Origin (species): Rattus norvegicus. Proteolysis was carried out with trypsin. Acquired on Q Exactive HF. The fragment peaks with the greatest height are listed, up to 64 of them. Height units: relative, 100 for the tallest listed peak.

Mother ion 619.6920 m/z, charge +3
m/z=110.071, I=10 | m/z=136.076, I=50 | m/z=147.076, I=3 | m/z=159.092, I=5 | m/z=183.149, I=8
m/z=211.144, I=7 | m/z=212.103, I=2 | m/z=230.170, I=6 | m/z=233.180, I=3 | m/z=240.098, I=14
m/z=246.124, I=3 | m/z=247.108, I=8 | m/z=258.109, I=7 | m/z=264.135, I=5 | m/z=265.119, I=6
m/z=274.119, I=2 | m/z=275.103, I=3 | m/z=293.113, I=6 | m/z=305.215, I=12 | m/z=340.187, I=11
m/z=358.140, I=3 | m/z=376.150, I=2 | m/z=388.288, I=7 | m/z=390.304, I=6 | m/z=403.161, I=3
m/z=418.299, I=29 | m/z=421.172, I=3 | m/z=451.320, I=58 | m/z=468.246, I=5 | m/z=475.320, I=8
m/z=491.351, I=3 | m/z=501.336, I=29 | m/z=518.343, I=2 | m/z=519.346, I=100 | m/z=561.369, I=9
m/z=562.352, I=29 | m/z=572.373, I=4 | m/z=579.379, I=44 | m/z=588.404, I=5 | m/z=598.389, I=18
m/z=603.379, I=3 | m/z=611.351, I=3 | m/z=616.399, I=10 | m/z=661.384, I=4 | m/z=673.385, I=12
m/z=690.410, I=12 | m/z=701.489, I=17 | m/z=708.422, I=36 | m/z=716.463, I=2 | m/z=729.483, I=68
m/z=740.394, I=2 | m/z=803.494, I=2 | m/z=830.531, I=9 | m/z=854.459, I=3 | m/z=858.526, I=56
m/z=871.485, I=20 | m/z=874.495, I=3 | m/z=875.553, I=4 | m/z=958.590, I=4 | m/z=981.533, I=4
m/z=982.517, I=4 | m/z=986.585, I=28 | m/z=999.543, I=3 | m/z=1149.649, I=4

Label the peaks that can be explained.
y1 451.320, y2 579.379, y3 708.422, y4 871.485, y5 999.543, b1 418.299, b2 519.346, b3 616.399, b4 729.483, b5 858.526, b6 986.585, b7 1149.649, y2-H2O 561.369, y2-NH3 562.352, y3-H2O 690.410, y4-NH3 854.459, y5-H2O 981.533, y5-NH3 982.517, b2-H2O 501.336, b3-H2O 598.389, a1 390.304, a2 491.351, a3 588.404, a4 701.489, a5 830.531, a6 958.590, int PL-CO 183.149, int PL 211.144, int EQ-H2O 240.098, int EQ 258.109, int YE-CO 265.119, int YE-H2O 275.103, int YE 293.113, int PLE 340.187, int EQY-H2O 403.161, int EQY 421.172, int PLEQ 468.246, immonium Y 136.076, intact tag 305.215

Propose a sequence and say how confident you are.
[+304.2071]-LTPLEQYEQK[+304.2071]
Conf.: 99%

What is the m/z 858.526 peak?
m/z: 858.526 | Ion: b5 | Description: the first 5 residues (LTPLE), charge 1+

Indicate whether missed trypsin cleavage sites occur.
The peptide contains none.